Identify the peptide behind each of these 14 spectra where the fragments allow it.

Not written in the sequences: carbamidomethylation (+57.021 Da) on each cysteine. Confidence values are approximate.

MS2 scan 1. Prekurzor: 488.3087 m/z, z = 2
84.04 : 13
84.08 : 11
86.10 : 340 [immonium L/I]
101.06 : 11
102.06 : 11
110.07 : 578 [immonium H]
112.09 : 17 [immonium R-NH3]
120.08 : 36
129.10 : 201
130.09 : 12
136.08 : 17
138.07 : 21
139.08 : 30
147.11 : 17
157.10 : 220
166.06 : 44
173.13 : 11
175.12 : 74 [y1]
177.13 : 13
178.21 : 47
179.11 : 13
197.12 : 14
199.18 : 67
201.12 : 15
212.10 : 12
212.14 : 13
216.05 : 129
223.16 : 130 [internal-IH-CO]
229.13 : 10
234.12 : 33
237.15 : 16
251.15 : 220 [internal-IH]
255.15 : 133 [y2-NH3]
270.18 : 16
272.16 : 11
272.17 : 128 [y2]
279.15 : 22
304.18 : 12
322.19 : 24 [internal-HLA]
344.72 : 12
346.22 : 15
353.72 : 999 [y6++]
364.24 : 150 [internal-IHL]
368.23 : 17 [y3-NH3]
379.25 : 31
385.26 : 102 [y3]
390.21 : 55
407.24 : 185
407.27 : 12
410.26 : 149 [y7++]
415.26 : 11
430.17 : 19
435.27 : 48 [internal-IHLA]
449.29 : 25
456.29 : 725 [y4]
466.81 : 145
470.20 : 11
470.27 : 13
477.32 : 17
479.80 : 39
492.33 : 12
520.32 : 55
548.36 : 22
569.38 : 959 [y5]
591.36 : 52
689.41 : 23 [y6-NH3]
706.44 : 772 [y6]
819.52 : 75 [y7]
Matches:
  [Acetyl]-LIHLALPR at M+1 (prob. 90%)
Modified residues: acetylation on the N-terminus; Calculated mass: 973.6073 Da; Explained intensity: 76%

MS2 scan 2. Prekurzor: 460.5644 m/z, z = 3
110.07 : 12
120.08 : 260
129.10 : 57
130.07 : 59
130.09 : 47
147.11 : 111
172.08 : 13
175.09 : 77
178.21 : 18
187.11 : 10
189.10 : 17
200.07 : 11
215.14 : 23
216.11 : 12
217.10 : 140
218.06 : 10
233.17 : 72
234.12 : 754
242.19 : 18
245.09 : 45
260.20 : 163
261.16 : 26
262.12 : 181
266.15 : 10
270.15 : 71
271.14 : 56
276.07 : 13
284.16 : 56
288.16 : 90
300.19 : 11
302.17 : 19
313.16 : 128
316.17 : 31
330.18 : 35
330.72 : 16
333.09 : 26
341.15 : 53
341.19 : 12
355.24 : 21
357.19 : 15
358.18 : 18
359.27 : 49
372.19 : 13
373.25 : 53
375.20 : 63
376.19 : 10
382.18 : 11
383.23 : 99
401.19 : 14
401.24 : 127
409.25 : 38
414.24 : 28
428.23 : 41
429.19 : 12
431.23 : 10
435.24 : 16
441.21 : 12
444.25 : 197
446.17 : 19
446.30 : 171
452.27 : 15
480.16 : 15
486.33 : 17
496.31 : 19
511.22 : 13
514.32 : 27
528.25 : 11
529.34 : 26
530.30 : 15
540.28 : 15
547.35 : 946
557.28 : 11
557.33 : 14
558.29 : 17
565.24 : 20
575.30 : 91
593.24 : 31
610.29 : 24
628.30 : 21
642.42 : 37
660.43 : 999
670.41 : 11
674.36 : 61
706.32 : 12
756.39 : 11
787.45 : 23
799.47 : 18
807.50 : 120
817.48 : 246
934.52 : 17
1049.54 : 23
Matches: no peptide assigned

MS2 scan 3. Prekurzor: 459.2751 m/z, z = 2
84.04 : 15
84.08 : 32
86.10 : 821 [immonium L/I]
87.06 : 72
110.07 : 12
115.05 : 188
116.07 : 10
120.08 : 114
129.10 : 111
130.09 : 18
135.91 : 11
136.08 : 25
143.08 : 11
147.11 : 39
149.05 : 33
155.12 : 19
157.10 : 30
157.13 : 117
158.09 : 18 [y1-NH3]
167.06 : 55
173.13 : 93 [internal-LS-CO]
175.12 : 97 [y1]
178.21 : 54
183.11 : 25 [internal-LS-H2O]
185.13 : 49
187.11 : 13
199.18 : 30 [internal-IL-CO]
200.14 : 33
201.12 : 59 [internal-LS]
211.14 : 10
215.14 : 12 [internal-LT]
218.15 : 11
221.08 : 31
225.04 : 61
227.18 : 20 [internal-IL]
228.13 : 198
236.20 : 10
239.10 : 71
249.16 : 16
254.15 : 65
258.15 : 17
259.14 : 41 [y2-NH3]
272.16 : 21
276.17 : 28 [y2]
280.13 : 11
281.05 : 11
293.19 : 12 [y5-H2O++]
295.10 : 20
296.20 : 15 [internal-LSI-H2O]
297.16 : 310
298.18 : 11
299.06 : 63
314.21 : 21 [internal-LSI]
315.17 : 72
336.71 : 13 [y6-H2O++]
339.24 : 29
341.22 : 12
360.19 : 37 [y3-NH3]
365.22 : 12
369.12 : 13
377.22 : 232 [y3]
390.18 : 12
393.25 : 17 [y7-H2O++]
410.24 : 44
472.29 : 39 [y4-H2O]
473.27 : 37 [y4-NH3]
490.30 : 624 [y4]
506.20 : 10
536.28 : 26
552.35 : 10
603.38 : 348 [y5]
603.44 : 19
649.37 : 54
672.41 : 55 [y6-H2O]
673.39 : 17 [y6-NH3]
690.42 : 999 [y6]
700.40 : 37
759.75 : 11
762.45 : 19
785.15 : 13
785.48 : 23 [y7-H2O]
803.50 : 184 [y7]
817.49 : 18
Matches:
  [Acetyl]-ALSILTTR at M+1 (prob. 90%)
Modified residues: acetylation on the N-terminus; Calculated mass: 915.5389 Da; Explained intensity: 62%

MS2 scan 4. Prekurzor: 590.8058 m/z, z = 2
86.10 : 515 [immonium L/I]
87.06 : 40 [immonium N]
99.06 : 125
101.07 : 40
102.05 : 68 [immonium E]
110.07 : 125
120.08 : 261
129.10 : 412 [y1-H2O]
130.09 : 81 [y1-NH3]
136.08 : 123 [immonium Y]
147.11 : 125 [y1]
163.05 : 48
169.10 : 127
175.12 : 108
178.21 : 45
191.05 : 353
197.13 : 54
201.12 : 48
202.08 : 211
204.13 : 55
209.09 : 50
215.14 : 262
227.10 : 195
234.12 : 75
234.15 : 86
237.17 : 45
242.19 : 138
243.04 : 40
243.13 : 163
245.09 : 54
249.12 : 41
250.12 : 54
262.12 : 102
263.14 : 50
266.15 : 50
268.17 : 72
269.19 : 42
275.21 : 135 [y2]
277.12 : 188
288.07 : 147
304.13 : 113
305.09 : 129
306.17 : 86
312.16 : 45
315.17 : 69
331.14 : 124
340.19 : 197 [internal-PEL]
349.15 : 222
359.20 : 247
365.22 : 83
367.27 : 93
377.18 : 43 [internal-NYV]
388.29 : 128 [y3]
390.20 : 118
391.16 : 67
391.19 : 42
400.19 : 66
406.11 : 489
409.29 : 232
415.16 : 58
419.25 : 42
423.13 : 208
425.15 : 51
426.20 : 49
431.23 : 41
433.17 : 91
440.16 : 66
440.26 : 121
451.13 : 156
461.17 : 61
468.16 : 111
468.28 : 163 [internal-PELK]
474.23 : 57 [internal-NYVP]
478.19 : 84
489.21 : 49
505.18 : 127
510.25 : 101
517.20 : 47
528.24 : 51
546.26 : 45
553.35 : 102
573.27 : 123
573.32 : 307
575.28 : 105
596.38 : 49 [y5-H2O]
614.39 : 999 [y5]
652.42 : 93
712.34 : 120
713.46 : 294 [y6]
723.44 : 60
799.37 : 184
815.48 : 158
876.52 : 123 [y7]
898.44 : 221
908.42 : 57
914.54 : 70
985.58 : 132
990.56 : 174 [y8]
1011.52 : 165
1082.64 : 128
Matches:
  [Acetyl]-M[Oxidation]NYVPELKK at M+1 (prob. 80%)
  [Acetyl]-M[Oxidation]N[Deamidated]YVPELKK (prob. 10%)
The extra dalton could be deamidation or an isotope peak.

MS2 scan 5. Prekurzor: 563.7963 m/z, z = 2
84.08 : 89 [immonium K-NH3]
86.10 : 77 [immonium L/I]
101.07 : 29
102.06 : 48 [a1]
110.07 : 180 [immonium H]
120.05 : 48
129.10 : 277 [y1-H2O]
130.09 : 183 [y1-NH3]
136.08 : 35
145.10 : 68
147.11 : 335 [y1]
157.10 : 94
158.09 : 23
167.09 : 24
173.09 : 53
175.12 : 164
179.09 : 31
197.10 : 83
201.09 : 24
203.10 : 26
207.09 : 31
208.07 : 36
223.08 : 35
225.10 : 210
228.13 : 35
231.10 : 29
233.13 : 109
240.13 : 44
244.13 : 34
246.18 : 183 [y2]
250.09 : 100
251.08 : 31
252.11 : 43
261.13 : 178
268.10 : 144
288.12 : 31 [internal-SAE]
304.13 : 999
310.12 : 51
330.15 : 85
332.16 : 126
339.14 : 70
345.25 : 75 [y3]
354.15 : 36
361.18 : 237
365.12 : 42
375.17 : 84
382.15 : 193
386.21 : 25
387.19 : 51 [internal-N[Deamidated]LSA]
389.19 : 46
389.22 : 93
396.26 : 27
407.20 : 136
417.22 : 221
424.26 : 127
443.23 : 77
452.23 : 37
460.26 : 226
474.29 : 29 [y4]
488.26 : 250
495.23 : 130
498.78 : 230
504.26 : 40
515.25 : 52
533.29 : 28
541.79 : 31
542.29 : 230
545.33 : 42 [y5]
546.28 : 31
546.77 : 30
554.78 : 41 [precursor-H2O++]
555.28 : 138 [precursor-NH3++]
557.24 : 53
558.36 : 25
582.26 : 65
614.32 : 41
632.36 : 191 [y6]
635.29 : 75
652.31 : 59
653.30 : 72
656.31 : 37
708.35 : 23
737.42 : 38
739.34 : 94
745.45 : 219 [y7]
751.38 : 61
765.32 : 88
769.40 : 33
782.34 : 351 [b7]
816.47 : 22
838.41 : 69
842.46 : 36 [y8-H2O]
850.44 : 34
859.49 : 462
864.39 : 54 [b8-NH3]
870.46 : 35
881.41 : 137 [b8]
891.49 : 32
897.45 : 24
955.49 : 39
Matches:
  [Acetyl]-SHN[Deamidated]LSAEVVK (prob. 90%)
Modified residues: acetylation on the N-terminus and deamidation on N3; Calculated mass: 1125.5666 Da; Explained intensity: 28%

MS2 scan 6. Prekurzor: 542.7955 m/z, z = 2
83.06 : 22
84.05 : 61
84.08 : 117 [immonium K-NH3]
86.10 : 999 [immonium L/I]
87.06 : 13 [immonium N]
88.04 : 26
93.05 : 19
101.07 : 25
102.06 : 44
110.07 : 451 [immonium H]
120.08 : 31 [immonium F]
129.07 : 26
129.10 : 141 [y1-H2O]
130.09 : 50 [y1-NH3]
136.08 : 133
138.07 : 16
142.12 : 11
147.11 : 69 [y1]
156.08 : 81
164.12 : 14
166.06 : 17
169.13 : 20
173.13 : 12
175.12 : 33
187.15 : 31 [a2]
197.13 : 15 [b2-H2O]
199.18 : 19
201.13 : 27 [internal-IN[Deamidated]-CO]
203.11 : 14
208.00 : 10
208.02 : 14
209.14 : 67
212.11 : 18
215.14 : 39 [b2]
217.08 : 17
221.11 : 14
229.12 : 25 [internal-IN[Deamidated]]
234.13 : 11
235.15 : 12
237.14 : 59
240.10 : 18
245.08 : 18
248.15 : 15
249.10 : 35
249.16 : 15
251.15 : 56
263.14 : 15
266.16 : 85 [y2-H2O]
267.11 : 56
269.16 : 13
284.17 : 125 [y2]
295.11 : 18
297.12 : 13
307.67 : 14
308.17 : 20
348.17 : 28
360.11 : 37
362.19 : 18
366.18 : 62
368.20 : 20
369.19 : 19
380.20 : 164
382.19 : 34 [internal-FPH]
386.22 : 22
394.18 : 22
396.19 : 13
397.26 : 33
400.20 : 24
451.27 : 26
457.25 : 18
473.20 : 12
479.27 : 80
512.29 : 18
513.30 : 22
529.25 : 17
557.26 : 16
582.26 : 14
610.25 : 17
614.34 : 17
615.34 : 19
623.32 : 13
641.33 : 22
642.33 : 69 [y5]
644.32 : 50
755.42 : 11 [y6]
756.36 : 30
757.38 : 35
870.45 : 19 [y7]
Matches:
  TIN[Deamidated]LNFPHK (prob. 98%)
Modified residues: deamidation on N3; Calculated mass: 1083.5713 Da; Explained intensity: 54%

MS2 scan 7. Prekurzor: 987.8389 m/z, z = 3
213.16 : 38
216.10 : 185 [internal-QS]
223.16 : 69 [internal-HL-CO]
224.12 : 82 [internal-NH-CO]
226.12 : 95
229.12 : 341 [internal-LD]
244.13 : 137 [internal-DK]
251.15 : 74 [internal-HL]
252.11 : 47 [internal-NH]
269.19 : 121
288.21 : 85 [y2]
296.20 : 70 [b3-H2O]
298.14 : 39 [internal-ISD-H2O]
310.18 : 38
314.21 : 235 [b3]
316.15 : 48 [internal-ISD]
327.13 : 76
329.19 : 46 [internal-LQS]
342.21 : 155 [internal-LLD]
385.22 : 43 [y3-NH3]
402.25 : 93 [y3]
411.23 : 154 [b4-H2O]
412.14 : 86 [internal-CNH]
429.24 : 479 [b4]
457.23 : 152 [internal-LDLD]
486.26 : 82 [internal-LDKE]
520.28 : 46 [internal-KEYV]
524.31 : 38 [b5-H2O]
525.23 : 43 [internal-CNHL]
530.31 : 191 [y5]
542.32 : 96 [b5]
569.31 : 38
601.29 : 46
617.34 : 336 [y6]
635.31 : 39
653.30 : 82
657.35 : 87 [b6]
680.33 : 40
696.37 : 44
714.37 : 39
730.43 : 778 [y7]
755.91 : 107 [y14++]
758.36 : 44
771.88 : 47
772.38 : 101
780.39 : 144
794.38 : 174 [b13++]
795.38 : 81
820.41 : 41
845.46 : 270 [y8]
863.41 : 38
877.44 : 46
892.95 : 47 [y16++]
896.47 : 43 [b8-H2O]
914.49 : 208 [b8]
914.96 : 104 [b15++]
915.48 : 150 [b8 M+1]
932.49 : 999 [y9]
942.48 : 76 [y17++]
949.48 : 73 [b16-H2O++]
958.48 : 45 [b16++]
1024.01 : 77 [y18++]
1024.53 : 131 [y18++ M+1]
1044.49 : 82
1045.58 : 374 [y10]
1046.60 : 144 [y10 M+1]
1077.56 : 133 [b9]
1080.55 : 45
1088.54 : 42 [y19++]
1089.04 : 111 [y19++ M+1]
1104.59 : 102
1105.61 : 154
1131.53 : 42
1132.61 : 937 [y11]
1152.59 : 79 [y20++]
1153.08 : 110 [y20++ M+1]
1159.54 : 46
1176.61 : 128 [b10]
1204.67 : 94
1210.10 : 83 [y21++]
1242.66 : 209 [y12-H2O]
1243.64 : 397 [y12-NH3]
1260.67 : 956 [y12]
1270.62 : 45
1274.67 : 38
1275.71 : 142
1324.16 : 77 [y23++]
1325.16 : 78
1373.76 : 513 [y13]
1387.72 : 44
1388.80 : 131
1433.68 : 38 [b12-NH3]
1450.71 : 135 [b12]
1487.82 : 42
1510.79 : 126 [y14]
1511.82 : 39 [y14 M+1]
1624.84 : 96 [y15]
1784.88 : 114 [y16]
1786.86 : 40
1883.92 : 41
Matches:
  SLLDLDKEYVCNHLQSISDLSGANLR at M+1 (prob. 99%)
Modified residues: only the fixed ones; Calculated mass: 2959.4709 Da; Explained intensity: 83%

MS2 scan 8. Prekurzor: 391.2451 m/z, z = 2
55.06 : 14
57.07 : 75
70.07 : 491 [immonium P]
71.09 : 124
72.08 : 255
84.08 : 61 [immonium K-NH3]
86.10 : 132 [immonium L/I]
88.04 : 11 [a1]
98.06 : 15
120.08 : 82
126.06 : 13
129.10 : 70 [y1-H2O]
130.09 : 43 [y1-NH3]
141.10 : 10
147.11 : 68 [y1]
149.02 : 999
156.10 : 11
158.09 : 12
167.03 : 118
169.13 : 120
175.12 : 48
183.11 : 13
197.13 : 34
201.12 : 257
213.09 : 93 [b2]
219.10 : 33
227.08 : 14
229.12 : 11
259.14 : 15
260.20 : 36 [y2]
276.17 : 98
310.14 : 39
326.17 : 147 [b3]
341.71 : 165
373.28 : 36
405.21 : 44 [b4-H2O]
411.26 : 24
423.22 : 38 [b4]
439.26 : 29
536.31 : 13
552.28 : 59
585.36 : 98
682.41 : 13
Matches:
  N[Deamidated]PIPPLK at M+2 (prob. 90%)
Modified residues: deamidation on N1; Calculated mass: 778.4589 Da; Explained intensity: 30%

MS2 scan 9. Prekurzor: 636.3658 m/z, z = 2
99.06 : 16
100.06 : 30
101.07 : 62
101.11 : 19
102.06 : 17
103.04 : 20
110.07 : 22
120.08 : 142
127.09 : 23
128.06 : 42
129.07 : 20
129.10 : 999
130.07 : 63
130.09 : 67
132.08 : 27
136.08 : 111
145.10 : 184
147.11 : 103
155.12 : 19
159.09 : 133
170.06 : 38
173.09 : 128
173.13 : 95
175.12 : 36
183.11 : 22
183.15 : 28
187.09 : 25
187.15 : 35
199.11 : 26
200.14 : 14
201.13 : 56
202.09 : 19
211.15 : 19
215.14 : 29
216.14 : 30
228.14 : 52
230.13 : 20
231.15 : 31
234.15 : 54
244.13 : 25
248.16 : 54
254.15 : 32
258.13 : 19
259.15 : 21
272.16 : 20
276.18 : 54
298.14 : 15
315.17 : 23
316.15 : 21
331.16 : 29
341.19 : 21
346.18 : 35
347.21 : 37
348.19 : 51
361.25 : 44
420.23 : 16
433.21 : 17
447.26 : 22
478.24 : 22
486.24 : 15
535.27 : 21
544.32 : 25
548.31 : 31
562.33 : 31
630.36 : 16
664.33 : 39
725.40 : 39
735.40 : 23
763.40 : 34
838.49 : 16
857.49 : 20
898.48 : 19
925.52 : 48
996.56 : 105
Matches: no peptide assigned

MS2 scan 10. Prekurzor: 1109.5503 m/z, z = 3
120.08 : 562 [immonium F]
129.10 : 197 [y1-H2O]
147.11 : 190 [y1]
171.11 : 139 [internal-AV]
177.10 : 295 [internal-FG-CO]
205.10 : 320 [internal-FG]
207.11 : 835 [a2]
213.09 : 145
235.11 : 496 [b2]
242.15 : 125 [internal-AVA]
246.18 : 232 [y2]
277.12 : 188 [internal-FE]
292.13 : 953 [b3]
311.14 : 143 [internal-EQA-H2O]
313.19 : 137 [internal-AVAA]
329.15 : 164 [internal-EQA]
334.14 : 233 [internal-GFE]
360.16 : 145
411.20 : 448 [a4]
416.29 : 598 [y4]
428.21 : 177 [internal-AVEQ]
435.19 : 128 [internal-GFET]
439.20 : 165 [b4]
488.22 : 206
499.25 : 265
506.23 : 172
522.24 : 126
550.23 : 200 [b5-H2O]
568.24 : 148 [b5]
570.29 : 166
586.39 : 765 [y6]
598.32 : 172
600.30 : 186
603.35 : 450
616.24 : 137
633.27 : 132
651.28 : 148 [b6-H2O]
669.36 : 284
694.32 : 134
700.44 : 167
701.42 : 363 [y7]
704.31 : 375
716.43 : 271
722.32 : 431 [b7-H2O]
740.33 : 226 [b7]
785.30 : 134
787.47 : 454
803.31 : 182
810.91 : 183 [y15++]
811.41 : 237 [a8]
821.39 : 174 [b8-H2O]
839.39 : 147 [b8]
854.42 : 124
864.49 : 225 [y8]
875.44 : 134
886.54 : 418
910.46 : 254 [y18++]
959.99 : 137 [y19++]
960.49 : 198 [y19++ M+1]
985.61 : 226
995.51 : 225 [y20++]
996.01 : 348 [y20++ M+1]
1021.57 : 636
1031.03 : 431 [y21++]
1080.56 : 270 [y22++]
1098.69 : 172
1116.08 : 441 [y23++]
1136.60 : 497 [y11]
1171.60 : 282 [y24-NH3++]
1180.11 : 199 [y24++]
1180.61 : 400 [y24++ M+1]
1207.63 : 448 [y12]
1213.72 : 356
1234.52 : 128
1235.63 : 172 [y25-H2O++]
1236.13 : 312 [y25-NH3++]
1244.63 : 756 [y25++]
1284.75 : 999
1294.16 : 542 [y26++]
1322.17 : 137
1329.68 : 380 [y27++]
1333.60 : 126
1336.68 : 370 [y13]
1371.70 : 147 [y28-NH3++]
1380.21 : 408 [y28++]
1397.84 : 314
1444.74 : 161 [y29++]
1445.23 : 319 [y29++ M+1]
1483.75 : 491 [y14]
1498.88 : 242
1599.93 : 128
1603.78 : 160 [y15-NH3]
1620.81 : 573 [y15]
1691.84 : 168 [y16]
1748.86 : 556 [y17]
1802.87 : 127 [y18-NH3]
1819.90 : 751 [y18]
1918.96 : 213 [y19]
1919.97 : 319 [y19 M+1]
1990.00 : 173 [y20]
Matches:
  SFGFETAVEQAVAAVAGAHFEANSAYN[Deamidated]GIGLVK (prob. 80%)
  SFGFETAVEQAVAAVAGAHFEAN[Deamidated]SAYNGIGLVK (prob. 15%)
The peaks do not settle the modification site.

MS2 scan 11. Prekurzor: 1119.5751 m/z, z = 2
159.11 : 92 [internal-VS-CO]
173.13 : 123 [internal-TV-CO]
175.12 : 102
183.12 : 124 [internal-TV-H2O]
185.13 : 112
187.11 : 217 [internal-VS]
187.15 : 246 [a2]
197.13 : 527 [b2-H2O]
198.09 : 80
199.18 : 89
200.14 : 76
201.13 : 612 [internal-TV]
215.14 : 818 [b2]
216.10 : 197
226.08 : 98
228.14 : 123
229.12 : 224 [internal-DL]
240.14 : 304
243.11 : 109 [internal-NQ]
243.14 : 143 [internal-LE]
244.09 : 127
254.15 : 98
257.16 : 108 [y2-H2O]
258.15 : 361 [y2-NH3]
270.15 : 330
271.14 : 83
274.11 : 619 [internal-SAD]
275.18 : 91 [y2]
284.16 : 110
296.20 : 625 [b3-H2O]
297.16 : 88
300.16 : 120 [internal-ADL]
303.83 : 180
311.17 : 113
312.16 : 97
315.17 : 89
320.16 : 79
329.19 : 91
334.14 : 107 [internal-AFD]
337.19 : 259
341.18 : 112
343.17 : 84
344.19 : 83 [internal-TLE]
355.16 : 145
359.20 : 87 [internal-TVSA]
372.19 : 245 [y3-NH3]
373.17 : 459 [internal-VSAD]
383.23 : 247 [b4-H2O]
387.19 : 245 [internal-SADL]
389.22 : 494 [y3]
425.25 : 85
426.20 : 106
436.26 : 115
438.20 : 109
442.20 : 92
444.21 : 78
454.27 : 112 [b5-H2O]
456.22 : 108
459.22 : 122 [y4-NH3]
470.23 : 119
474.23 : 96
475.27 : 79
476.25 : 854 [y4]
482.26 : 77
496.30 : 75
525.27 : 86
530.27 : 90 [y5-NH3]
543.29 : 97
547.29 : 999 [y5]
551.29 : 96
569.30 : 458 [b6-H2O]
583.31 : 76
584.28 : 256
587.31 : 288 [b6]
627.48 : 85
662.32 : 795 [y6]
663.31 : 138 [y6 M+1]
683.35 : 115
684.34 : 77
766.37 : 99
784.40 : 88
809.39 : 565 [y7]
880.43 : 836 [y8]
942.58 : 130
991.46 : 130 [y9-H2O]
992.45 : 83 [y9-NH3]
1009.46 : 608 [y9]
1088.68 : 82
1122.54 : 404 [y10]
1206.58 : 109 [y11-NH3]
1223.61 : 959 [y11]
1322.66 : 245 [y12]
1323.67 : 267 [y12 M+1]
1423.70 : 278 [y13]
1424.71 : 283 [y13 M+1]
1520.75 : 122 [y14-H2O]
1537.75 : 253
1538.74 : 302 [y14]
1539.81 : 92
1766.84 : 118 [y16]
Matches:
  LTVSADLN[Deamidated]TVTLEAFDASNQK (prob. 60%)
  LTVSADLNTVTLEAFDASNQK at M+1 (prob. 40%)
The extra dalton could be deamidation or an isotope peak.

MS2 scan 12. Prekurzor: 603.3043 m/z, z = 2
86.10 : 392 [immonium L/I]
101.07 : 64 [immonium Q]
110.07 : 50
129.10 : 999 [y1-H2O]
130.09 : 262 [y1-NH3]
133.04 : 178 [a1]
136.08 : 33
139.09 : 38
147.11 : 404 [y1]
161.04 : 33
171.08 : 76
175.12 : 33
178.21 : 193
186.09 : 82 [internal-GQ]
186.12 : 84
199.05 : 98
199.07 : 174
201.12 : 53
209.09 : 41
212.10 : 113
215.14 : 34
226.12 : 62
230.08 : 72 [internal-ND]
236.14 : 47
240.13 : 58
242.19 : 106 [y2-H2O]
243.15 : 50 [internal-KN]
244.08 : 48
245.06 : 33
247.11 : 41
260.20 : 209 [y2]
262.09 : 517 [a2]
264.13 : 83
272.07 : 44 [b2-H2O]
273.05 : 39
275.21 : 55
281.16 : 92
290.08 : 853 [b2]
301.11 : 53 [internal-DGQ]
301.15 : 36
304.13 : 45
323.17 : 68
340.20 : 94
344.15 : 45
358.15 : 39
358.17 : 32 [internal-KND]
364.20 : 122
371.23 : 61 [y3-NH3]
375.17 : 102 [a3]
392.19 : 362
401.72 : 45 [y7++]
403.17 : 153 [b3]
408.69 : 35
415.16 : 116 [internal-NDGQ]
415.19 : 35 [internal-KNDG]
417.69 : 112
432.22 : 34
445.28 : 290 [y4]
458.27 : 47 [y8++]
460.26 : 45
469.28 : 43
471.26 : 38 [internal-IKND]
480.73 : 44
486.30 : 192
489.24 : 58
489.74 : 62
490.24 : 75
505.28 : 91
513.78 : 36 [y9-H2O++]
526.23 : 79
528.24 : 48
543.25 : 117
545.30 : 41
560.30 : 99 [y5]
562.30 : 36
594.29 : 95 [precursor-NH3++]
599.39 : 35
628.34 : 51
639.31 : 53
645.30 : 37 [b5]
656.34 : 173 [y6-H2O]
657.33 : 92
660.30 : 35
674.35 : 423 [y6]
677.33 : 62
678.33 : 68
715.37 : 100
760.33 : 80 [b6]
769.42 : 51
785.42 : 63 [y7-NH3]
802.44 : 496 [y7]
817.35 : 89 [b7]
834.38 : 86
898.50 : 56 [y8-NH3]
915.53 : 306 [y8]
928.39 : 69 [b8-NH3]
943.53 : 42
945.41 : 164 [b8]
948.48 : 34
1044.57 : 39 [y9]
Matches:
  CEIKNDGQIK at M+1 (prob. 99%)
Modified residues: only the fixed ones; Calculated mass: 1203.5918 Da; Explained intensity: 64%

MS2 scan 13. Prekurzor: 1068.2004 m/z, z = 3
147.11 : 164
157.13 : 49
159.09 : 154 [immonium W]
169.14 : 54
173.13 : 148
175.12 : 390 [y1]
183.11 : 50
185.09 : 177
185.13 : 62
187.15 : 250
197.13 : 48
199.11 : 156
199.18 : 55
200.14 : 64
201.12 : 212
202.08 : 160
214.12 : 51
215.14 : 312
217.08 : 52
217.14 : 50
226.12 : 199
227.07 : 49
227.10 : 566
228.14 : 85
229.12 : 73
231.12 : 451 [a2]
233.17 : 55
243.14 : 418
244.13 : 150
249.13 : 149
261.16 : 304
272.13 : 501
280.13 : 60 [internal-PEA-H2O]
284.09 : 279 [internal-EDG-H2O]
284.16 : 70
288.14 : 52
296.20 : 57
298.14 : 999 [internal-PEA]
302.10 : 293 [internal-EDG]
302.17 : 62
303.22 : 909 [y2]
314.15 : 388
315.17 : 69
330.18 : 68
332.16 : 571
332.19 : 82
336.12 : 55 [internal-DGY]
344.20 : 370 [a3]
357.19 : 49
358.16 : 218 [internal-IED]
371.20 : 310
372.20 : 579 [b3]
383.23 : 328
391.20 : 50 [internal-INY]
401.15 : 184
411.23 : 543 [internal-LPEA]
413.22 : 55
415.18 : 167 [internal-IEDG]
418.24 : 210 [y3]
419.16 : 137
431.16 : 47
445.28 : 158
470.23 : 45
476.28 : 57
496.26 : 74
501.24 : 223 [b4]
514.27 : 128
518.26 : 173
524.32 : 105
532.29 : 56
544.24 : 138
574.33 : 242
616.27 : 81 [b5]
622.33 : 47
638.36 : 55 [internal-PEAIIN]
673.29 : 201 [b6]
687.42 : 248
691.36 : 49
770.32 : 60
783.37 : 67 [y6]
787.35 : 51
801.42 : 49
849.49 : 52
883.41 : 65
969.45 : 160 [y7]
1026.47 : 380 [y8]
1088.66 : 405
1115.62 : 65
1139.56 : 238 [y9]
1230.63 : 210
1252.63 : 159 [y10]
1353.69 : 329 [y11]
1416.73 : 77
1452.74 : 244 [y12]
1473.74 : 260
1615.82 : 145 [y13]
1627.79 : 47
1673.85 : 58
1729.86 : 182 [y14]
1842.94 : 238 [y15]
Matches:
  [Gln->pyro-Glu]-QFIEDGYLPEAIINYVTLLGWSYDDKR at M+1 (prob. 90%)
Modified residues: cyclisation to pyroglutamate on the N-terminus; Calculated mass: 3200.5706 Da; Explained intensity: 45%

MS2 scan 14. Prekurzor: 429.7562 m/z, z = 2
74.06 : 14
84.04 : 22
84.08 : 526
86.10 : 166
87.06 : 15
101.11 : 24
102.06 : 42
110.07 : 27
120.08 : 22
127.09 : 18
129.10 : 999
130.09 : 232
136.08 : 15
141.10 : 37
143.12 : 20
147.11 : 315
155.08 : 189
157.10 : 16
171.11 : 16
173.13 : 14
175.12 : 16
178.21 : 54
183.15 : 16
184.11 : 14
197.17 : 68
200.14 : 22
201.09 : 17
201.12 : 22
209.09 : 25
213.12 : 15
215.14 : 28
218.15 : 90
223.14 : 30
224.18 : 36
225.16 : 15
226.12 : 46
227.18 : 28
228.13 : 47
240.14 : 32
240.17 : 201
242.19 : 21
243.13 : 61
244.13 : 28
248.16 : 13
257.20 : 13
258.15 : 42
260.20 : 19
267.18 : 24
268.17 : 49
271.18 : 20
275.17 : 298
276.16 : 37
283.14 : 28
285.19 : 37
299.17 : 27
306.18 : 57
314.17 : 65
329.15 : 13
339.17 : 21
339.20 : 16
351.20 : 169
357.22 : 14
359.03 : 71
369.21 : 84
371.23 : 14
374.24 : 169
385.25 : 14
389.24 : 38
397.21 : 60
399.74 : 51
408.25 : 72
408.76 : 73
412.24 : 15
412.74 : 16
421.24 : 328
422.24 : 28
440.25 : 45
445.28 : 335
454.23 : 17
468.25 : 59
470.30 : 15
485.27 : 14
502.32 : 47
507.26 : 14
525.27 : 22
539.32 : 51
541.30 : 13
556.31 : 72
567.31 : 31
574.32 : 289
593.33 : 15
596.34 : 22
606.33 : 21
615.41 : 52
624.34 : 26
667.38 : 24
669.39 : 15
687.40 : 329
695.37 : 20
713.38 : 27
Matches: no reliable match

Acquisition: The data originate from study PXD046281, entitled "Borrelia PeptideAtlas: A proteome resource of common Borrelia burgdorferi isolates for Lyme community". Sample origin: Borreliella burgdorferi. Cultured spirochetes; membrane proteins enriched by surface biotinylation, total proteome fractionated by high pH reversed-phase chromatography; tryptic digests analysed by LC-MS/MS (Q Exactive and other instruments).